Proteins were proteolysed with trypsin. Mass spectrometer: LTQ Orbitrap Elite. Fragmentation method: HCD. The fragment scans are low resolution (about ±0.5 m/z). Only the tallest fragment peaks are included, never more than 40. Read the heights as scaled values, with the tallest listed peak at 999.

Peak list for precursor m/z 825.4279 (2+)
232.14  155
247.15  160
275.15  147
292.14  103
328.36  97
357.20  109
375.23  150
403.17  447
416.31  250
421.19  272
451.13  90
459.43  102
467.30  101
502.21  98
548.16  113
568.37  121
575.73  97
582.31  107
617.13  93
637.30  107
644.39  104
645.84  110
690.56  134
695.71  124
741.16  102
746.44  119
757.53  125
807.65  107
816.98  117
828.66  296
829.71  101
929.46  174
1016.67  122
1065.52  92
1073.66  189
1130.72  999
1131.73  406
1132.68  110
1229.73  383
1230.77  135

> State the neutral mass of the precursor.
M = (m/z − 1.00728) × 2 = 1648.841 Da.

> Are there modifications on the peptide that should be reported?
No modification to report.

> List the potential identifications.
{"EYQVGGSTALLDAIGR": "99%"}

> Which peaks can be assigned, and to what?
1130.72,y12
403.17,b3-H2O
1131.73,y12 isotope
1229.73,y13
828.66,y8
421.19,b3
416.31,y4
1073.66,y11
929.46,y9
232.14,y2
275.15,b2-H2O
1230.77,y13 isotope
757.53,y7
1016.67,y10
644.39,y6
829.71,y8 isotope
502.21,b4-H2O

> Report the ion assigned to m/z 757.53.
m/z 757.53: y7, the last 7 residues (LLDAIGR), charge 1+.

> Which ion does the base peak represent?
Ion y12 is the peak at m/z 1130.72: the last 12 residues (GGSTALLDAIGR), charge 1+.

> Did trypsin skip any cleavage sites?
There are none.